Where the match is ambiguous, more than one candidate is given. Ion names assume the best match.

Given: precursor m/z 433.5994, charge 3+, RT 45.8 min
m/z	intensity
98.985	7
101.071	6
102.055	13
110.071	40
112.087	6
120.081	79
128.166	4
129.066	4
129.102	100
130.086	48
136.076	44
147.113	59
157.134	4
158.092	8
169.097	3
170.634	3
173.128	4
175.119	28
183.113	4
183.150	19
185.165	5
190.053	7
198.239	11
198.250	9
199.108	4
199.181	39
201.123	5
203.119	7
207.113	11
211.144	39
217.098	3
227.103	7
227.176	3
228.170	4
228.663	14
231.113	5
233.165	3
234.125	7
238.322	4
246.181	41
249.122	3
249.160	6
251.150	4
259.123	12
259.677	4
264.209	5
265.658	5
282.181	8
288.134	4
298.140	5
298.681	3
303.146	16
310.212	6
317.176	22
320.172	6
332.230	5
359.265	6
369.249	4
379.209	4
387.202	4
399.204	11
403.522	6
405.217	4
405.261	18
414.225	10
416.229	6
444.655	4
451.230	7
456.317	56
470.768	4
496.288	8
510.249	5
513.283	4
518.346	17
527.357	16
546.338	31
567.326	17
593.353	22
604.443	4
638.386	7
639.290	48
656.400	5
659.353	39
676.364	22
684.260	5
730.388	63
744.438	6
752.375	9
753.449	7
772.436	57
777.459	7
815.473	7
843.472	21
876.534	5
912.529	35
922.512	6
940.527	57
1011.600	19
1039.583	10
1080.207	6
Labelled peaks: y1+ (147.11) | y2+ (246.18) | y3+ (359.27) | y4+ (456.32) | y4++ (228.66) | y5+ (527.36) | y6+ (656.40) | y7+ (753.45) | y10++ (593.35) | b4+ (546.34) | b6+ (772.44) | b7+ (843.47) | b8+ (940.53) | b8++ (470.77) | y1-H2O+ (129.10) | y1-NH3+ (130.09) | y2-H2O+ (228.17) | y6-H2O+ (638.39) | b3-NH3+ (416.23) | b8-H2O+ (922.51) | a2+ (249.16) | a3+ (405.26) | a4+ (518.35) | a6+ (744.44) | a7+ (815.47) | a8+ (912.53) | APL internal (282.18) | PEA internal (298.14) | PLV internal (310.21) | RLPE internal (496.29) | Imm-E (102.06) | Imm-R-NH3 (112.09) | Imm-Y (136.08)
Call: LYRLPEAPLVK (firm, 99%)
Modifications: none | Elemental formula: C62H103N15O15 | Calculated monoisotopic mass: 1297.7758 Da | Mass error: +0.4 ppm | Source protein: Glycylpeptide N-tetradecanoyltransferase (A0A3Q0KKD2) | Residues: 288-298 | Order not shown by the fragments: Y2-L4

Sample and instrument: This one is from Schistosoma mansoni. Protease used: trypsin.